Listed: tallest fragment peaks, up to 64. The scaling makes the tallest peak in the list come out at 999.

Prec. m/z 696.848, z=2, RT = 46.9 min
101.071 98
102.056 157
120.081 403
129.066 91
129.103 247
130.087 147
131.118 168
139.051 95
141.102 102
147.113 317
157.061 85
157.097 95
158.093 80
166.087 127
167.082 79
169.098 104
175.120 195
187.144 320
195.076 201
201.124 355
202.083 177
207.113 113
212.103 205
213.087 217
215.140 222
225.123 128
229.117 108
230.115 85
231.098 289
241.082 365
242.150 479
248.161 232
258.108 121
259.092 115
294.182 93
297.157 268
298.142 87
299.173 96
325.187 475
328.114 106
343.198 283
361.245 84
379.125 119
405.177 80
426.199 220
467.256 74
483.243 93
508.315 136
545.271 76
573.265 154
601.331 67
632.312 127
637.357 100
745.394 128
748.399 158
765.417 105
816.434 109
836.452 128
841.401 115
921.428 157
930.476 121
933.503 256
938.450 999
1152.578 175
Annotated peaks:
101.071 → Q immonium
120.081 → F immonium
158.093 → y1-NH3
175.120 → y1
201.124 → a2
229.117 → b2
298.142 → b3-H2O
632.312 → y5
745.394 → y6
816.434 → y7
930.476 → y8
Top hit: DLSFNALQQSNR
Match confidence: 90%
Monoisotopic mass: 1391.6793 Da
Protein: Methionine--tRNA ligase, cytoplasmic (MetRS, A1ZBE9)
Organism: Drosophila melanogaster
Order not shown by the fragments: D1-L2, S3-F4, Q8-N11
Probable co-eluting peptide: EESNPAQEFLTK (2+), giving y1 147.113, y2 248.161, b2 259.092, y3 361.245, y4 508.315, y5 637.357, y6 765.417, y7 836.452, y8 933.503

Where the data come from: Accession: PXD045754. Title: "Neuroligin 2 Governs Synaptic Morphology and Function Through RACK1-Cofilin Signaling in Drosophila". Organism of origin: Drosophila melanogaster. Sample details: extract: affinity pull-down. Digestion: trypsin. Instrument: Q Exactive (fragmentation by HCD).